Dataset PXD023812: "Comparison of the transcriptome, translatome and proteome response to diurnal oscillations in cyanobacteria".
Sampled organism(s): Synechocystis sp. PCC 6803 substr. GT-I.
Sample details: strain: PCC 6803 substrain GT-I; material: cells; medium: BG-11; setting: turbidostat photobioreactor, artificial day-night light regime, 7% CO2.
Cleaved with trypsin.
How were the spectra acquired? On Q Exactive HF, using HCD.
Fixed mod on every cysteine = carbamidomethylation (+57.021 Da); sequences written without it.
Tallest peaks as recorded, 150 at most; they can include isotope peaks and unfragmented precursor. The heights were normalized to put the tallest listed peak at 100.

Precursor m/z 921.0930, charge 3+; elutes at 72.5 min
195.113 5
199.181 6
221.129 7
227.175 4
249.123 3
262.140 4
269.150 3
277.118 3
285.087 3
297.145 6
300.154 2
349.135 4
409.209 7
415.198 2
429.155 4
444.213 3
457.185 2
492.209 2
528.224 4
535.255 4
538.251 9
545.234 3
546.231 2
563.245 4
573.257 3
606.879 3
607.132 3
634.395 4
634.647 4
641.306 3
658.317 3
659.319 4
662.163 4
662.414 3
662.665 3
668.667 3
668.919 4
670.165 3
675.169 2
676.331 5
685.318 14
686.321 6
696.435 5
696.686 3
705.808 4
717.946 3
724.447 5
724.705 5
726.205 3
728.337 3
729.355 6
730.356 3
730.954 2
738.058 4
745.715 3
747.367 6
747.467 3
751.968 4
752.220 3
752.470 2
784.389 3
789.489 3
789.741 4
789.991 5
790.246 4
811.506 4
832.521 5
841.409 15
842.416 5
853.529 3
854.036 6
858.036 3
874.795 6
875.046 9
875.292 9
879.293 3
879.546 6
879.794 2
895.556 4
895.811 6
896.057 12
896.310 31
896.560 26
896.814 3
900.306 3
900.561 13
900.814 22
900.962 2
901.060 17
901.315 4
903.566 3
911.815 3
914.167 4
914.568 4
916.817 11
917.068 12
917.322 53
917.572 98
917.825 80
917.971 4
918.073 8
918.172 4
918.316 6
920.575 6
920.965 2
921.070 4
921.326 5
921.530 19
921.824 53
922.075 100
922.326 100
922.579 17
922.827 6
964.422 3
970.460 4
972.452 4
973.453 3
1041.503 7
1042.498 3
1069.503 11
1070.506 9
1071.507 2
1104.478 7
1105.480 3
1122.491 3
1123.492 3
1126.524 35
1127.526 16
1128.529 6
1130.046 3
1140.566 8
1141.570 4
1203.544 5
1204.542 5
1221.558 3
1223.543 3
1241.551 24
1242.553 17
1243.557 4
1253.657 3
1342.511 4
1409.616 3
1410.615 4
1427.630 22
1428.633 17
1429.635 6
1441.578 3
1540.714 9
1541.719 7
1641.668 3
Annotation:
  1126.524 y10+
  1241.551 y11+
  1427.630 y12+
  1242.553 y11+ isotope
  1428.633 y12+ isotope
  1127.526 y10+ isotope
  841.409 y7+
  685.318 y5+
  1069.503 y9+
  1540.714 y13+
  538.251 y4+
  1070.506 y9+ isotope
  221.129 a2+
  1541.719 y13+ isotope
  409.209 y3+
  1104.478 b11-H2O+
  1429.635 y12+ 2nd isotope
  1128.529 y10+ 2nd isotope
  747.367 b7+
  686.321 y5+ isotope
  729.355 b7-H2O+
  676.331 b6+
  842.416 y7+ isotope
  1203.544 b12-H2O+
  1204.542 b12-NH3+
  262.140 y2+
  563.245 b5+
  535.255 y9++
  972.452 y8+
  1410.615 y12-NH3+
  1243.557 y11+ 2nd isotope
  705.808 y12-NH3++
  249.123 b2+
  1221.558 b12+
  1223.543 y11-H2O+
  658.317 b6-H2O+
  784.389 y6+
  973.453 y8+ isotope
  964.422 b9+
  545.234 b5-H2O+
  1122.491 b11+
  730.356 b7-H2O+ isotope
  1409.616 y12-H2O+
  1105.480 b11-H2O+ isotope
  1123.492 b11+ isotope
  300.154 internal DAL
  492.209 b4+
  415.198 internal IWN(deam)
  1071.507 y9+ 2nd isotope
Likeliest peptide: TFQDALAGCGTVIWN(deam)GPMGVFEFDK
Match confidence: 99%
Modified residues: deamidation on N15
Precursor mass error: +0.3 ppm
Bonds covered: 19 of 24
Protein: Phosphoglycerate kinase (pgk, P74421)
Location: 307-331